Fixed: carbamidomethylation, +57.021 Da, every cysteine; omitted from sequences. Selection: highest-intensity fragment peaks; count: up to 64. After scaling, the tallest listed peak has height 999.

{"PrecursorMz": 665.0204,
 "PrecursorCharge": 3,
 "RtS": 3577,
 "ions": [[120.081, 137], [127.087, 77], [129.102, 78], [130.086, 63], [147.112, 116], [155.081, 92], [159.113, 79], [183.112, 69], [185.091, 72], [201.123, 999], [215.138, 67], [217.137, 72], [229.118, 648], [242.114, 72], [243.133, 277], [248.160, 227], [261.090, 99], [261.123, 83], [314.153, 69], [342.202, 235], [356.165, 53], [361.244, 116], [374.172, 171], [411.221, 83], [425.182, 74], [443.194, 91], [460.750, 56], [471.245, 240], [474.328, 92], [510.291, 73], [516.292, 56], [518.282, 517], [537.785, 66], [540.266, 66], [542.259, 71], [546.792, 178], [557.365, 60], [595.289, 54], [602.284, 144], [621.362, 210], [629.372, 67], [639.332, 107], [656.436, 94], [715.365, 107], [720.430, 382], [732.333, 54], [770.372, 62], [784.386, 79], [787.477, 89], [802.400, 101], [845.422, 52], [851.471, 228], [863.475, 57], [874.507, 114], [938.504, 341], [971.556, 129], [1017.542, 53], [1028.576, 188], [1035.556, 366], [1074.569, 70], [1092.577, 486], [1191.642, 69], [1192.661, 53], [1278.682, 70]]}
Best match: DLLEMLSVGPSMVM[Oxidation]ILTK (0.99)
Chemical formula: C87H153N19O27S3
Monoisotopic mass: 1992.0345 Da
Share of listed intensity explained: 84%
Neutral mass: 1992.039 Da
Stretches of unproven order: D1-L2
Peak labels: a2 = 201.123 | b2 = 229.118 | y9++ = 518.282 | y10 = 1092.577 | y6 = 720.430 | y9 = 1035.556 | y8 = 938.504 | LE internal = 243.133 | b4 = 471.245 | b3 = 342.202 | y7 = 851.471 | y2 = 248.160 | y5 = 621.362 | y10-CH4SO = 1028.576 | y10++ = 546.792 | LEM internal = 374.172 | b5 = 602.284 | y9-CH4SO = 971.556 | y3 = 361.244 | y1 = 147.112 | y8-CH4SO = 874.507 | b6 = 715.365 | b7 = 802.400 | EM internal = 261.090 | y6-CH4SO = 656.436 | GP internal = 155.081 | y4 = 474.328 | y7-CH4SO = 787.477 | b7-H2O = 784.386 | y1-H2O = 129.102 | GP-CO internal = 127.087 | GPS internal = 242.114 | PS internal = 185.091 | y10-H2O = 1074.569 | y12 = 1278.682 | y11 = 1191.642 | LT internal = 215.138 | y10-H2O++ = 537.785 | y1-NH3 = 130.086 | y5-CH4SO = 557.365 | y8-H2O++ = 460.750 | LEM-H2O internal = 356.165 | y9-H2O = 1017.542

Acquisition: Organism of origin: Homo sapiens. The protease here was trypsin. Dissociation method: HCD.